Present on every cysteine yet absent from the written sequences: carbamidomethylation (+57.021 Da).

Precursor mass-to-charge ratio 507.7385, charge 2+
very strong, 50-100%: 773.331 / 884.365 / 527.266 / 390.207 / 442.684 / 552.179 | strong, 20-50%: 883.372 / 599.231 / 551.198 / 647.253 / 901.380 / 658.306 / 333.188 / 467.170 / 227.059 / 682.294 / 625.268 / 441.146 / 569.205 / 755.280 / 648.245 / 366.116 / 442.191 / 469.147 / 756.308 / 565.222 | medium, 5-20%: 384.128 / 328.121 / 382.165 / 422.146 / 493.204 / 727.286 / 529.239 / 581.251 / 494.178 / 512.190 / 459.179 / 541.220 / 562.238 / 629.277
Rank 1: LQDMHGWK - 99%
PTMs: none | Calculated mass: 1013.4753 Da | Precursor error: -12.6 ppm | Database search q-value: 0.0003 | Order not fixed by the main ion series: W7-K8
Explained peaks:
- y2, 333.188
- internal-DMH, 384.128
- y3, 390.207
- y7-H2O^2, 442.191
- y7-NH3^2, 442.684
- y4, 527.266
- b5, 625.268
- y5, 658.306
- b6, 682.294
- y6-NH3, 756.308
- y6, 773.331
- y7-H2O, 883.372
- y7-NH3, 884.365
- y7, 901.380

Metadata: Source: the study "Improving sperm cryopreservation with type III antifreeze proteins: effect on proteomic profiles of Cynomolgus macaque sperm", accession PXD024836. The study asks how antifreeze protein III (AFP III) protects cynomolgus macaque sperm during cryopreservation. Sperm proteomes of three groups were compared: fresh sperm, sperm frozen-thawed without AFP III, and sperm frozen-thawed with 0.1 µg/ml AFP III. Sample conditions: organism: Macaca fascicularis; material: sperm. The sample was digested using trypsin. Run on timsTOF Pro.